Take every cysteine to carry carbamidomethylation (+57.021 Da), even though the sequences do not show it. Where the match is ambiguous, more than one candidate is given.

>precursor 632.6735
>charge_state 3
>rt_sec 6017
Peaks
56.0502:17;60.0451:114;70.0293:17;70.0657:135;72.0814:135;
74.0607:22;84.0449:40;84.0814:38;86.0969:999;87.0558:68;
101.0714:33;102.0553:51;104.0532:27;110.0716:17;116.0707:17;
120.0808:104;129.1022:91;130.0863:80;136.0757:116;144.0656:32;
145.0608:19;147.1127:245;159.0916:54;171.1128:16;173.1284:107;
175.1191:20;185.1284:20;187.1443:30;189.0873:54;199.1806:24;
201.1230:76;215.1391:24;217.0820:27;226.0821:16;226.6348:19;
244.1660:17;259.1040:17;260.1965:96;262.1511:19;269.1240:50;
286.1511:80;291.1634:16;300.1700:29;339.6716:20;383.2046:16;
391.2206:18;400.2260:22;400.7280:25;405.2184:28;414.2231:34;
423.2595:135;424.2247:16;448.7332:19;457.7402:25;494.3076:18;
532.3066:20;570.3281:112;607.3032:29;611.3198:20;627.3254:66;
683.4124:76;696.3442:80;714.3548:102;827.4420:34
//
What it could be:
1. ERPPFSLSGNQLFYIK, probability 0.99
Calculated monoisotopic mass: 1894.9941 Da | Intensity explained: 81% | Backbone bonds with an ion: 11 of 15 | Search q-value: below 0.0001 | Species: Cryptococcus neoformans | Measured neutral mass: 1894.999 Da | Order not shown by the fragments: E1-R2, P4-F5, G9-Q11
What each peak is: y1 147.1127; y1 2+ 74.0607; y2 260.1965; y3 423.2595; y4 570.3281; y5 683.4124; b2 286.1511; b3 383.2046; b5 627.3254; b6 714.3548; b7 827.4420; b7 2+ 414.2231; b8 2+ 457.7402; b11 2+ 607.3032; y1-H2O 129.1022; y1-NH3 130.0863; b2-NH3 269.1240; b6-H2O 696.3442; b7-H2O 2+ 405.2184; b8-H2O 2+ 448.7332; a1 102.0553; int(SG) 145.0608; int(SL-CO) 173.1284; int(SL) 201.1230; int(SGN) 259.1040; int(LFY) 424.2247; Imm-S 60.0451; Imm-P 70.0657; Imm-E-H2O 84.0449; Imm-K-NH3 84.0814; Imm-L/I 86.0969; Imm-N 87.0558; Imm-Q 101.0714; Imm-F 120.0808; Imm-Y 136.0757

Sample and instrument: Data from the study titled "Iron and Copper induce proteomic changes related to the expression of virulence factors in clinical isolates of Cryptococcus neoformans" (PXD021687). In terms of species, the sample is from Cryptococcus neoformans VNI. Cells were broken by bead beating in lysis buffer and the cytoplasmic extract was cleaned on a concentrator gel. Proteins were reduced, alkylated and digested in-gel with trypsin. Label-free nanoLC-MS/MS was run on an EASY-nLC1000 with a Q Exactive HF. Sample details: strain: clinical isolate 2807 (VNI); material: cytoplasmic protein extract of yeast cells; medium: minimal medium. Enzymatic digestion was performed using trypsin. Mass spectrometer: Q Exactive HF.